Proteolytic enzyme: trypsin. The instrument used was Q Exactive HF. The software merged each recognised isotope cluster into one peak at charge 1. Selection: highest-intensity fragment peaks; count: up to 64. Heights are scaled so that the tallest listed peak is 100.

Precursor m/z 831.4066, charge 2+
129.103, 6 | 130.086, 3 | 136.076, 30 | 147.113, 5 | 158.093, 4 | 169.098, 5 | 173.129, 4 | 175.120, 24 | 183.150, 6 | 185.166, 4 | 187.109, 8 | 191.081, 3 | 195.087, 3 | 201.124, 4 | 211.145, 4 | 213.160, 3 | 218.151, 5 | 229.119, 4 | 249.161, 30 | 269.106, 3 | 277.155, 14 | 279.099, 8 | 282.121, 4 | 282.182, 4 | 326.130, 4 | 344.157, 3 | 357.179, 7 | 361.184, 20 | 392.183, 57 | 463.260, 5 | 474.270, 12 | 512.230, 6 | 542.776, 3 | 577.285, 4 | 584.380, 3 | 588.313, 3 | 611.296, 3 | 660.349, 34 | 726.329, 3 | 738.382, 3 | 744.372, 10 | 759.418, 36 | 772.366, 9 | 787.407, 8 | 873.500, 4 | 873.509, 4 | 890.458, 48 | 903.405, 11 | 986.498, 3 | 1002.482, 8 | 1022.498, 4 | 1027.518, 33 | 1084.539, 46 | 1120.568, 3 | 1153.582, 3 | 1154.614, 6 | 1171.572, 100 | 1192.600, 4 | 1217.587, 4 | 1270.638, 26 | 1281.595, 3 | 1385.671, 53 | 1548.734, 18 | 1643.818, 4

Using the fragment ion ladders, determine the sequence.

The precursor at m/z 831.4066 with charge 2+ has a neutral mass of 1660.799 Da.

y series | from C-terminus | start H2O + H+ (19.018):
y1 175.120: +156.102 = R
y 361.184: +186.064 = a gap that fits W, or A + D, or E + G (order open)
y 474.270: +113.086 = L/I
y 660.349: +186.079 = W
y 759.418: +99.069 = V
y 890.458: +131.040 = M
y 1027.518: +137.060 = H
y 1084.539: +57.021 = G
y 1171.572: +87.033 = S
y 1270.638: +99.066 = V
y 1385.671: +115.033 = D
y 1548.734: +163.063 = Y
From the last y ion to the whole peptide (MH+): 113.07 = L/I

b ladder from the N-terminus, baseline proton = 1.007:
b2 277.155: +276.148 = a gap that fits L/I + Y (order open)
b3 392.183: +115.028 = D
b 772.366: +380.183 = a gap, not read here
b 903.405: +131.039 = M
b 1002.482: +99.077 = V

Combined: LYDVSGHMVWL[186.064]R. These steps give only the mass of each gap. Leu and Ile weigh the same, so both are written L.

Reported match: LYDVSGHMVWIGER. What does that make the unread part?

186.064: GE, 186.064 by calculation
Peptide mass: 1660.803 Da (calculated).

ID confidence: 99%
Matched peaks:
imm. Y	136.076
y1-NH3	158.093
int VS-H2O	169.098
y1	175.120
int VS	187.109
int GH	195.087
a2	249.161
int HM	269.106
b2	277.155
int YD	279.099
int SGH	282.121
int GHM	326.130
y3-NH3	344.157
y3	361.184
b3	392.183
y4	474.270
y9++	542.776
y10-H2O++	577.285
y5	660.349
a7	744.372
y6	759.418
b7	772.366
y7	890.458
b8	903.405
b9	1002.482
y8	1027.518
y9	1084.539
y10	1171.572
y11	1270.638
y12	1385.671
y13	1548.734